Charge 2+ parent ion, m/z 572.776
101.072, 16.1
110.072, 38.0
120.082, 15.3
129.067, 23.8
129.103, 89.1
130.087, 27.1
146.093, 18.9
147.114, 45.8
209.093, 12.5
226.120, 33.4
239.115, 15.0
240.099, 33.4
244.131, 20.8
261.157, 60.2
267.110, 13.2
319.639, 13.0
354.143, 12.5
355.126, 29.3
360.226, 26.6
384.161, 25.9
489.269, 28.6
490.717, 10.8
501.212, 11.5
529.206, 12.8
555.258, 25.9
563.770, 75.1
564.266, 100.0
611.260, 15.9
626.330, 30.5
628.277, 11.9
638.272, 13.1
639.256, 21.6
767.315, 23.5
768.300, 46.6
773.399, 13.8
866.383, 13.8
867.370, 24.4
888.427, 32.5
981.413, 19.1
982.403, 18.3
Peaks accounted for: {"precursor-NH3++": 564.266, "y_1-H2O": 129.103, "precursor-H2O++": 563.770, "y_2": 261.157, "b_6-NH3": 768.300, "y_1": 147.114, "H immonium": 110.072, "b_2-NH3": 240.099, "y_7": 888.427, "y_5": 626.330, "b_3-NH3": 355.126, "y_4": 489.269, "y_1-NH3": 130.087, "y_3": 360.226, "b_6-H2O++": 384.161, "b_7-NH3": 867.370, "b_6-H2O": 767.315, "b_5-NH3": 639.256, "y_2-NH3": 244.131, "b_8-NH3": 981.413, "a_1": 101.072, "F immonium": 120.082, "b_2-H2O": 239.115, "y_6": 773.399, "b_7-H2O": 866.383, "int HE": 267.110, "b_5-H2O": 638.272, "b_5-H2O++": 319.639, "int DFHE": 529.206, "b_3-H2O": 354.143, "b_4-H2O": 501.212, "b_8-H2O++": 490.717}
Proposed sequence: QQDFHEVNK, confident
Theoretical neutral mass: 1143.5309 Da; Intensity explained: 86%; From protein: Sciellin (SCEL, O95171); Taxon: Homo sapiens; Stretches of unproven order: none

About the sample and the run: In terms of species, the sample is from Homo sapiens. Recorded for this sample: material: saliva; clinical group: healthy; fraction: 8. Proteolysis: trypsin. Fragmentation method: HCD.